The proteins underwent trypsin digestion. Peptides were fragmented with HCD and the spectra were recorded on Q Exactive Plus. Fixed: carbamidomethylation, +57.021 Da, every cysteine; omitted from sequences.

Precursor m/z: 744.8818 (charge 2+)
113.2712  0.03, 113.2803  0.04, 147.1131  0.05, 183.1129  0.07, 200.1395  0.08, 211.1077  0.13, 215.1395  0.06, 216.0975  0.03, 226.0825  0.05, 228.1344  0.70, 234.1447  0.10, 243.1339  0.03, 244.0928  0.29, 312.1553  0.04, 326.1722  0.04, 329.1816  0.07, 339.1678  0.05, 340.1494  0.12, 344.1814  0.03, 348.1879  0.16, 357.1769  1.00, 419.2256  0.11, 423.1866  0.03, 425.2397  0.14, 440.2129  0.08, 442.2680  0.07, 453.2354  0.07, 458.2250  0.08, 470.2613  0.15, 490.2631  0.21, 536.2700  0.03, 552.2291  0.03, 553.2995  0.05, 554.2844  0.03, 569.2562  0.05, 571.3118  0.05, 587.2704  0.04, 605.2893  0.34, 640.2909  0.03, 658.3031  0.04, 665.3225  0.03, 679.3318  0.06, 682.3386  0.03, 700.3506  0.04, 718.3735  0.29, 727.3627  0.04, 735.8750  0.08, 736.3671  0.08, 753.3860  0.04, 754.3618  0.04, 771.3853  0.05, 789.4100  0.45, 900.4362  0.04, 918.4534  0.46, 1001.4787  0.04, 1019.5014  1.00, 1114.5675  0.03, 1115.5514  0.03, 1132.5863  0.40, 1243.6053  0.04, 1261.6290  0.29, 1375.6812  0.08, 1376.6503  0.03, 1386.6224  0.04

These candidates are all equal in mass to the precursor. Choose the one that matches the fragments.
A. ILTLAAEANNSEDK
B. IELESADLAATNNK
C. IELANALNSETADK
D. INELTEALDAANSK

It's D: INELTEALDAANSK. Ion matches (b and y): 2 for A, 4 for B, 3 for C and 19 for D.

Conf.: almost certain
Assigned peaks: 147.1131 y1, 234.1447 y2, 348.1879 y3, 419.2256 y4, 490.2631 y5, 605.2893 y6, 718.3735 y7, 789.4100 y8, 918.4534 y9, 1019.5014 y10, 1132.5863 y11, 1261.6290 y12, 1375.6812 y13, 228.1344 b2, 357.1769 b3, 470.2613 b4, 571.3118 b5, 700.3506 b6, 771.3853 b7, 900.4362 y9-H2O, 1114.5675 y11-H2O, 1115.5514 y11-NH3, 679.3318 y13-H2O²⁺, 211.1077 b2-NH3, 339.1678 b3-H2O, 340.1494 b3-NH3, 453.2354 b4-NH3, 553.2995 b5-H2O, 554.2844 b5-NH3, 682.3386 b6-H2O, 754.3618 b7-NH3, 200.1395 a2, 329.1816 a3, 442.2680 a4, 735.8750 precursor-H2O²⁺, 736.3671 precursor-NH3²⁺, 215.1395 int LT, 216.0975 int NE-CO, 226.0825 int NE-H2O, 243.1339 int EL, 244.0928 int NE, 326.1722 int ELT-H2O, 344.1814 int ELT, 458.2250 int NELT